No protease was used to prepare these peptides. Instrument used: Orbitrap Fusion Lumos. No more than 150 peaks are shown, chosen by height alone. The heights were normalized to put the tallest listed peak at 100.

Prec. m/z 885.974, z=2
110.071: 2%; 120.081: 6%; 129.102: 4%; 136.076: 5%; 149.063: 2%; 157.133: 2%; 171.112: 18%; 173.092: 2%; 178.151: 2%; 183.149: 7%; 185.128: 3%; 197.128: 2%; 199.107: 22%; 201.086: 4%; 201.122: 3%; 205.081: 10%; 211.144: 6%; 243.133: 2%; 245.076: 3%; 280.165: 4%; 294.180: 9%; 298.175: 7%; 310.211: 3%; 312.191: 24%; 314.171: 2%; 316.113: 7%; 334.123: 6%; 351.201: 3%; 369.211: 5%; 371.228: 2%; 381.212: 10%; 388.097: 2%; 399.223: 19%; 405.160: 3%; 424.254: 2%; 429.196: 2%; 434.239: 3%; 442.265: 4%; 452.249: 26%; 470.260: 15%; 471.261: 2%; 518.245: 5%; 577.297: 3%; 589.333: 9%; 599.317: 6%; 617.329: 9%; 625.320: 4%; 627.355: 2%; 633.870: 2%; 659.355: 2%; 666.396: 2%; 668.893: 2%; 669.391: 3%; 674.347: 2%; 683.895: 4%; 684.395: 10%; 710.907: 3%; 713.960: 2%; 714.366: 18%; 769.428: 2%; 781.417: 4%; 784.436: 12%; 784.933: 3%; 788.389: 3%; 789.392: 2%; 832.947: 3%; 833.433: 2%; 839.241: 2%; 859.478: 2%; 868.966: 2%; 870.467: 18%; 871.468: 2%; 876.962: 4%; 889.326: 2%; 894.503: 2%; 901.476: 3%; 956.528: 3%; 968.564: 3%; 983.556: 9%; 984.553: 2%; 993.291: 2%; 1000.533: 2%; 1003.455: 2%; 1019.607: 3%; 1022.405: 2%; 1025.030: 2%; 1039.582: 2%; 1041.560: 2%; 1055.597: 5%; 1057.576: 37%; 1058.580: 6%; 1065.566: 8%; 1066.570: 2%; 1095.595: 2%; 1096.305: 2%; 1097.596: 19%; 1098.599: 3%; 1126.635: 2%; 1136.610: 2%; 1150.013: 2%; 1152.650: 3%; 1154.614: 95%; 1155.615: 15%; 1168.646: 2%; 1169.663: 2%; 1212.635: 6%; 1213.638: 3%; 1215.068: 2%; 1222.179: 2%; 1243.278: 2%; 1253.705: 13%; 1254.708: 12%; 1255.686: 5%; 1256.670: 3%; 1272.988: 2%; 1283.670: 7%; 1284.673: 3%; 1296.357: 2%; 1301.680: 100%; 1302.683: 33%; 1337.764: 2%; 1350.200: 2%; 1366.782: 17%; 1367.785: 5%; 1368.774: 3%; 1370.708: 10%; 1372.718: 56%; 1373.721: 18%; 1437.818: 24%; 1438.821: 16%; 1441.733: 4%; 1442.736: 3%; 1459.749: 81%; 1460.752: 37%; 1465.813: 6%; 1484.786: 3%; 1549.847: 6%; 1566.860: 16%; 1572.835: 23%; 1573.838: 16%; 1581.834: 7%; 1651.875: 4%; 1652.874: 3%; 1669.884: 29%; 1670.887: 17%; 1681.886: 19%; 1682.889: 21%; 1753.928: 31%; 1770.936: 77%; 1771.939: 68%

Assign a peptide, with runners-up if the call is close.
TPLSAFGNLRPVLAEDA (high)

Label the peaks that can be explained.
- 205.08: y2
- 334.12: y3
- 405.16: y4
- 518.25: y5
- 714.37: y7
- 870.47: y8
- 983.56: y9
- 1097.60: y10
- 1301.68: y12
- 1372.72: y13
- 1459.75: y14
- 1572.84: y15
- 1669.88: y16
- 199.11: b2
- 312.19: b3
- 399.22: b4
- 470.26: b5
- 617.33: b6
- 674.35: b7
- 788.39: b8
- 901.48: b9
- 1057.58: b10
- 1253.71: b12
- 627.36: b12 2+
- 1366.78: b13
- 683.90: b13 2+
- 1437.82: b14
- 1566.86: b15
- 1681.89: b16
- 316.11: y3-H2O
- 1283.67: y12-H2O
- 1441.73: y14-H2O
- 1651.88: y16-H2O
- 294.18: b3-H2O
- 381.21: b4-H2O
- 452.25: b5-H2O
- 599.32: b6-H2O
- 1136.61: b11-H2O
- 1549.85: b15-NH3
- 171.11: a2
- 371.23: a4
- 442.27: a5
- 589.33: a6
- 876.96: precursor-H2O 2+
- 1770.94: precursor
- 157.13: internal-LA-CO
- 173.09: internal-AE-CO
- 183.15: internal-PL-CO
- 185.13: internal-LA
- 197.13: internal-PV
- 201.09: internal-AE
- 201.12: internal-LS
- 211.14: internal-PL
- 245.08: internal-ED
- 280.17: internal-PLS-H2O
- 298.18: internal-PLS
- 310.21: internal-PVL
- 314.17: internal-LAE
- 369.21: internal-PLSA
- 429.20: internal-LAED
- 625.32: internal-PVLAED
- 120.08: Imm-F
- 471.26: b5 M+1
- 789.39: b8 M+1
- 871.47: y8 M+1
- 984.55: y9 M+1
- 1058.58: b10 M+1
- 1098.60: y10 M+1
- 1254.71: b12 M+1
- 1284.67: y12-H2O M+1
- 1302.68: y12 M+1
- 1367.79: b13 M+1
- 1373.72: y13 M+1
- 1438.82: b14 M+1
- 1442.74: y14-H2O M+1
- 1460.75: y14 M+1
- 1573.84: y15 M+1
- 1652.87: y16-H2O M+1
- 1670.89: y16 M+1
- 1682.89: b16 M+1
- 1771.94: precursor M+1

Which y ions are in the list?
y2, y3, y4, y5, y7, y8, y9, y10, y12, y13, y14, y15 and y16.

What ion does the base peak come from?
m/z 1301.680, ion y12, the last 12 residues (FGNLRPVLAEDA), charge 1+.

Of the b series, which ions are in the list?
b2, b3, b4, b5, b6, b7, b8, b9, b10, b12, b13, b14, b15 and b16.

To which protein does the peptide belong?
Integrin alpha-M (ITGAM, P11215, Homo sapiens), residues 740 to 756.